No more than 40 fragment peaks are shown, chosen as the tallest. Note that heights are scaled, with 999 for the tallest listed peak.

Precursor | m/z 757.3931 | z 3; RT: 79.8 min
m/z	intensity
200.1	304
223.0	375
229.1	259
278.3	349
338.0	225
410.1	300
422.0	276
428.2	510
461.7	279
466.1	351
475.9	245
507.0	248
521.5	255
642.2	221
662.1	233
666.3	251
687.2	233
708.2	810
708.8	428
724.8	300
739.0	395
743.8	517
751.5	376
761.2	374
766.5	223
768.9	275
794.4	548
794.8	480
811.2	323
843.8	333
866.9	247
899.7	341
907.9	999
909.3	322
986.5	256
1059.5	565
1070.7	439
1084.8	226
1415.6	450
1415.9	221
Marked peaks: [(761.2, "y8"), (1059.5, "y11"), (1415.6, "y15"), (708.2, "y15²⁺"), (743.8, "y16²⁺"), (794.4, "y17²⁺"), (843.8, "y18²⁺"), (907.9, "y19²⁺"), (229.1, "b2"), (642.2, "b13²⁺"), (666.3, "b6-NH3"), (766.5, "b7-H2O"), (521.5, "y11-H2O²⁺ or y11-NH3²⁺"), (751.5, "parent-H2O³⁺")]
Putative IDs: {"LDNLQVTAPDGSAVKAENAATGK": 0.90}
Modifications: none | Elemental formula: C95H160N28O36 | Theoretical neutral mass: 2269.1550 Da | Mass error: +1.1 ppm | Explained intensity: 43% | Source protein: ABC-type transporter, periplasmic component (H16_B2502, Q0JY90) | Position in protein: 71-93 | Protein's organism: Cupriavidus necator

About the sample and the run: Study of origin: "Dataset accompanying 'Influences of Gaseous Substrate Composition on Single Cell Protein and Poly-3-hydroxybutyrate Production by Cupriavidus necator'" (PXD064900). Origin (species): Cupriavidus necator H16. Cupriavidus necator was grown in bioreactors on different H2:CO2 gas ratios (1:1, 3:1, 8:1) to study single cell protein and PHB production. Cell pellets were sampled on days 0, 1 and 7 for label-free proteomics to compare protein expression across gas ratios and time. Recorded for this sample: strain: H16 (ATCC 17699); material: cell pellet; medium: defined minimal medium DSM 55 modified. Cleaved with trypsin. Spectrometer: Orbitrap Fusion Lumos. Fragment m/z values are accurate only to about 0.5.